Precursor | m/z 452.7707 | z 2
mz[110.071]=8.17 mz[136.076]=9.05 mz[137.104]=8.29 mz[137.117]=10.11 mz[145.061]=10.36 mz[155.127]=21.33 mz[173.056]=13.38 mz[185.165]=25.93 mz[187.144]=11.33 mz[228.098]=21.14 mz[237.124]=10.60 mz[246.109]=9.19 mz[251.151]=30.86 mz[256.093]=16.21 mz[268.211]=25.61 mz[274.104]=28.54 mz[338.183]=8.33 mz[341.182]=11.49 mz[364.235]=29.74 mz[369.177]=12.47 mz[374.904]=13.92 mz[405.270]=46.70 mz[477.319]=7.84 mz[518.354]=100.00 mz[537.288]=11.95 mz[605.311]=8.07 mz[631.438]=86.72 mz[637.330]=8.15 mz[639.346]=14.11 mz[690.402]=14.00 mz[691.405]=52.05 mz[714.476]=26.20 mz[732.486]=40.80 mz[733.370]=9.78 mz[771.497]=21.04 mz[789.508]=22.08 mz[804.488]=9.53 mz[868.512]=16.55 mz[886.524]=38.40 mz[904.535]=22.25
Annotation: 155.127: y1, 268.211: y2, 405.270: y3, 518.354: y4, 631.438: y5, 732.486: y6, 789.508: y7, 173.056: b2, 274.104: b3, 637.330: b6, 137.117: y1-H2O, 714.476: y6-H2O, 771.497: y7-H2O, 256.093: b3-H2O, 369.177: b4-H2O, 145.061: a2, 246.109: a3, 904.535: precursor, 251.151: internal-IH, 364.235: internal-IIH, 477.319: internal-IIHL, 110.071: immonium H
Best match: DGTIIHLK(+8.01) [0.99]
PTMs: a heavy SILAC label on K8
Elemental formula: C34[13C]6H69N9[15N]2O12
Theoretical neutral mass: 903.5269 Da
Matched intensity: 67%
Backbone bonds with an ion: 7 of 7
Neutral mass: 903.527 Da
Order not shown by the fragments: none

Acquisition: Species: Homo sapiens. Sample conditions: strain: Jurkat T cells with heavy-labelled Raji B cells; material: PD-1-OST affinity-purified complexes from cell lysate; extract: Strep-Tactin affinity purification. Peptides were generated by digestion with trypsin. Which instrument? Orbitrap Fusion Lumos. These are deconvoluted peaks, so an ion of higher charge, the precursor included, can appear at its 1+ m/z.